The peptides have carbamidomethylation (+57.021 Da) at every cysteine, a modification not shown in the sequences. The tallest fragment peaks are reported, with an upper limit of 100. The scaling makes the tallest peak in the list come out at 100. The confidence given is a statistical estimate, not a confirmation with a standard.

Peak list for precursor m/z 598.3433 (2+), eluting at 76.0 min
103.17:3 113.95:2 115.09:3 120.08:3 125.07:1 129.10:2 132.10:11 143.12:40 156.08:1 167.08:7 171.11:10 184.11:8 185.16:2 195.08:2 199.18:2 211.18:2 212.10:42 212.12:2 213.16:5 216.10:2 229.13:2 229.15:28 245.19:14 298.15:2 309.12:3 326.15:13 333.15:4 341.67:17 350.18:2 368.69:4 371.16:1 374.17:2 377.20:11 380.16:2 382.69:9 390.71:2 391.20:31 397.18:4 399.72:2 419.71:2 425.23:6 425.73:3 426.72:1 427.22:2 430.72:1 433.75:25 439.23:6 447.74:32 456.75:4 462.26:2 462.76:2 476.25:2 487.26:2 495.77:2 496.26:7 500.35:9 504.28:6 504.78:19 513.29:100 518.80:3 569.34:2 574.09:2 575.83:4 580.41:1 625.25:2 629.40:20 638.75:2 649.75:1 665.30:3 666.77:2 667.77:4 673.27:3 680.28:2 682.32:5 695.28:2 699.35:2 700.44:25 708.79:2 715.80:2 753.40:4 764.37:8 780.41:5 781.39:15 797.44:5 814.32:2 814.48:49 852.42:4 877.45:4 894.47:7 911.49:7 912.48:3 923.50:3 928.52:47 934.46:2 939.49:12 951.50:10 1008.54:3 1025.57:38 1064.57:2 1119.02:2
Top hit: GLPNNAERVLL (0.99)
Mods: none
Theoretical neutral mass: 1194.6721 Da
Mass error: -0.0 ppm
Share of listed intensity explained: 59%
Bond coverage: 9 of 10
Source protein: Cytoplasmic dynein 1 heavy chain 1 (DYNC1H1, Q14204)
Residues: 4322-4332
Species: Homo sapiens
Neutral mass: 1194.672 Da
Stretches of unproven order: G1-L2
Assignments:
ion	m/z
y1	132.10
a2	143.12
b2	171.11
internal PN-28	184.11
internal VL-28	185.16
internal PN	212.10
internal VL	213.16
y2	245.19
internal PNN	326.15
internal PNNA	397.18
b8^2+	426.72
internal LPNN	439.23
b9^2+	476.25
y4	500.35
y9-18^2+	504.28
y9-17^2+	504.78
y9^2+	513.29
y5	629.40
y6	700.44
y7	814.48
b8	852.42
y8-17	911.49
a9	923.50
y8	928.52
b9-17	934.46
b9	951.50
y9-17	1008.54
y9	1025.57
b10	1064.57

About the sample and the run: Sample: Homo sapiens. Cleavage enzyme: chymotrypsin. Run on Q Exactive Plus, fragmented with HCD.